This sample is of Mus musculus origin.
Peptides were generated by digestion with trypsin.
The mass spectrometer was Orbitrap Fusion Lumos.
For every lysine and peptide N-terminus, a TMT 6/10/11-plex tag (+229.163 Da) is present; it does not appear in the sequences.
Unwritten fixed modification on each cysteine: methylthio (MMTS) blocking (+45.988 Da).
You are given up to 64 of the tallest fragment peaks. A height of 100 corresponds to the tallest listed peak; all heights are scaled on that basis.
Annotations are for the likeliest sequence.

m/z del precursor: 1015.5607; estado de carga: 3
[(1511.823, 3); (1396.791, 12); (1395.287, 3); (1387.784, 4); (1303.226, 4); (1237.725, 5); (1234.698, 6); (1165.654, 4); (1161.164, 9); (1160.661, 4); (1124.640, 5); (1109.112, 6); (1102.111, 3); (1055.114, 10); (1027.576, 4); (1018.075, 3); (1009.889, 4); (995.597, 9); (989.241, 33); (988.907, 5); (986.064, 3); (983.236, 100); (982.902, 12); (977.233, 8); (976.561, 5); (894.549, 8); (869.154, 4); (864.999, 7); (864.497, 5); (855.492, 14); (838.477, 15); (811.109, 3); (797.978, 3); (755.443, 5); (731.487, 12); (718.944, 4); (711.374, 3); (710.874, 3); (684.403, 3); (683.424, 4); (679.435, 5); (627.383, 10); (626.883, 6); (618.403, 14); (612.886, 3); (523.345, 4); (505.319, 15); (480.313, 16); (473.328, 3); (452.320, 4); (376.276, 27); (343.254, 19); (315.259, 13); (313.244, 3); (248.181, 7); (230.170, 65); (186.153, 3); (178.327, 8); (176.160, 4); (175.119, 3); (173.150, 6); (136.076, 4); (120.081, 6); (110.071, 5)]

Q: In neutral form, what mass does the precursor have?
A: Applying (m/z − 1.00728) × 3 yields 3043.660 Da.

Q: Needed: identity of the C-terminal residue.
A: That is lysine (K).

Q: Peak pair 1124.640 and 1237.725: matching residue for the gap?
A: The step is 113.085; leucine or isoleucine (L/I) has residue mass 113.084 and matches it.

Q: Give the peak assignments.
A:
y1	376.276
y2	505.319
y3	618.403
y4	731.487
y5	894.549
y6	995.597
y7	1124.640
y8	1237.725
y15(2+)	1055.114
b1	343.254
b2	480.313
b3	627.383
b4	684.403
b5	755.443
y18-98(2+)	1160.661
b6-98	838.477
b8-98(2+)	626.883
b9-98(2+)	683.424
b10-98(2+)	718.944
b12-98(2+)	797.978
b13-98(2+)	855.492
b15-98(2+)	976.561
a1	315.259
a2	452.320
precursor-98(3+)	982.902
precursor-17(3+)	1009.889
imm. H	110.071
imm. F	120.081
imm. Y	136.076
whole tag	230.170
y18-98(2+) M+1	1161.164

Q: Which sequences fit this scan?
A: IHFGAT[Phospho]GKLASADIETYLLEK, almost certain, 99%

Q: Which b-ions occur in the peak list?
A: b1, b2, b3, b4 and b5.

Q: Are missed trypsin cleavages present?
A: Yes; the enzyme missed 1, after K8.

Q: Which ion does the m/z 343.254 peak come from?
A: At m/z 343.254: b1, corresponding to the first residue (I), charge 1+.